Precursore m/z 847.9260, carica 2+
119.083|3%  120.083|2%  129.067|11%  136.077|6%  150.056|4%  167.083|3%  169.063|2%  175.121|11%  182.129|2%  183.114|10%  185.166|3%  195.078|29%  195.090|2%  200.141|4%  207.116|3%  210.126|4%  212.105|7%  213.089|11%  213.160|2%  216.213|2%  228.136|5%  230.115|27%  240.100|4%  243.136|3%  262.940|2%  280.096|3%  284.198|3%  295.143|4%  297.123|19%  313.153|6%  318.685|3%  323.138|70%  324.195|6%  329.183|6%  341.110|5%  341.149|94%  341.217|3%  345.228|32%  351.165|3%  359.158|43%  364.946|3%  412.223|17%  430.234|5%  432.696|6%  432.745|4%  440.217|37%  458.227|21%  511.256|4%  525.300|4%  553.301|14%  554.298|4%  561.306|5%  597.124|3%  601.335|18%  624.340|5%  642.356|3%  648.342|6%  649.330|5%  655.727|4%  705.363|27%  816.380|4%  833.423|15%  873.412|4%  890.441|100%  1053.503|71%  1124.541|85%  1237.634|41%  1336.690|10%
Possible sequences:
#1 ETQVIAYGQGSSEGLR (very high, 99%)
Modified residues: none | Precursor mass error: +6.1 ppm | Protein's organism: Homo sapiens | Residues the ladder does not order: E1-Q3, S12-E13, G14-L15
Peak identities: 890.441 = y9, 341.149 = b3-H2O, 1124.541 = y11, 1053.503 = y10, 359.158 = b3, 1237.634 = y12, 440.217 = b4-H2O, 345.228 = y3, 230.115 = int. TQ, 705.363 = y7, 458.227 = b4, 833.423 = y8, 553.301 = b5-H2O, 175.121 = y1, 213.089 = b2-H2O, 1336.690 = y13, 212.105 = int. TQ-H2O, 329.183 = int. TQV, 648.342 = y6, 136.077 = imm. Y, 561.306 = y5, 430.234 = a4, 228.136 = int. QV, 624.340 = b6-H2O, 200.141 = int. QV-CO, 873.412 = y9-NH3, 816.380 = y8-NH3, 554.298 = b5-NH3, 642.356 = b6, 284.198 = int. VIA, 185.166 = int. VI-CO, 213.160 = int. VI

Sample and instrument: Taxon: Homo sapiens. For these spectra the fragmentation method was HCD.